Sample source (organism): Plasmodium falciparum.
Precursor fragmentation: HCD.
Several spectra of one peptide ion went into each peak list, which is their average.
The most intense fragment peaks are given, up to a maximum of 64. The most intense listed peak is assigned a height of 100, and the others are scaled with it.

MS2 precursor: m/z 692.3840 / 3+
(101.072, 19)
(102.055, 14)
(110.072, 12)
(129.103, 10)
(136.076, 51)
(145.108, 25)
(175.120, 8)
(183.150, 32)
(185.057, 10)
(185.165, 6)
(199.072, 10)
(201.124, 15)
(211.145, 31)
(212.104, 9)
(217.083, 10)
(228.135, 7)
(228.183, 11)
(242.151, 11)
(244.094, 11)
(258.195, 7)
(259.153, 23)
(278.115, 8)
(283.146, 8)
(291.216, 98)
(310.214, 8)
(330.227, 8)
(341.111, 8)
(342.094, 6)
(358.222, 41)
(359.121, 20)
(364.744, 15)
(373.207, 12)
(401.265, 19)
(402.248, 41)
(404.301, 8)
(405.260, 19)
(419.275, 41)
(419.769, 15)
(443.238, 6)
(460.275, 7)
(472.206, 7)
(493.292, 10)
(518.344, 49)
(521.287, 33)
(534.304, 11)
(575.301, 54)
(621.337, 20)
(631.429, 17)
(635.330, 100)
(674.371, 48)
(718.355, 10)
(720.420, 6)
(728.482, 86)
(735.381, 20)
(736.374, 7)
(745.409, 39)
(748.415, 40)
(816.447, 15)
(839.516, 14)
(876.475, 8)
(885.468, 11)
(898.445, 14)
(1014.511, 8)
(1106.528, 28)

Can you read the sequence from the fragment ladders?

The precursor, m/z 692.3840 with charge state 3+, has neutral mass 2074.130 Da.

y ions: C-terminus first, starting mass water plus a proton (19.018):
y1 291.216: +272.198 = K(+144.10)
y2 419.275: +128.059 = Q
y3 518.344: +99.069 = V
y4 631.429: +113.085 = L/I
y5 728.482: +97.053 = P
From the final y ion to the whole peptide (MH+): 1346.66 = unidentified residues

b series, read from the N-terminus, beginning at a proton (1.007):
b1 259.153: +258.146 = N with the terminal +144.10
b2 358.222: +99.069 = V
b3 521.287: +163.065 = Y
b4 635.330: +114.043 = N
b5 748.415: +113.085 = L/I
b6 876.475: +128.060 = Q
b8 1106.528: +230.053 = a gap consistent with D + D

From b 1106.528, y 728.482 and the neutral mass: 241.13 = possibly L/I + Q

Result: [iTRAQ4plex]-NVYNLQ[gap 230.053][gap 241.13]PLVQK[iTRAQ4plex], incomplete where a mass is shown. Mass does not tell L from I, so L stands for either.

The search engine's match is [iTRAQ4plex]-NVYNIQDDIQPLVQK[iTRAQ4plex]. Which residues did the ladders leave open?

- DD: calculated 230.054, observed 230.053
- IQ: calculated 241.143, observed 241.13
Peptide mass: 2074.130 Da (calculated).

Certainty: high, 99%
Peak labels: 101.072 [Q immonium] | 136.076 [Y immonium] | 145.108 [whole tag] | 183.150 [PL-CO internal] | 211.145 [PL internal] | 228.135 [NI internal] | 242.151 [IQ internal] | 244.094 [QD internal] | 259.153 [b1] | 278.115 [YN internal] | 291.216 [y1] | 310.214 [PLV internal] | 330.227 [a2] | 358.222 [b2] | 359.121 [QDD internal] | 364.744 [y5^2+] | 401.265 [y2-H2O] | 402.248 [y2-NH3] | 419.275 [y2] | 472.206 [IQDD internal] | 493.292 [a3] | 518.344 [y3] | 521.287 [b3] | 631.429 [y4] | 635.330 [b4] | 720.420 [a5] | 728.482 [y5] | 748.415 [b5] | 839.516 [y6-NH3] | 876.475 [b6] | 1106.528 [b8]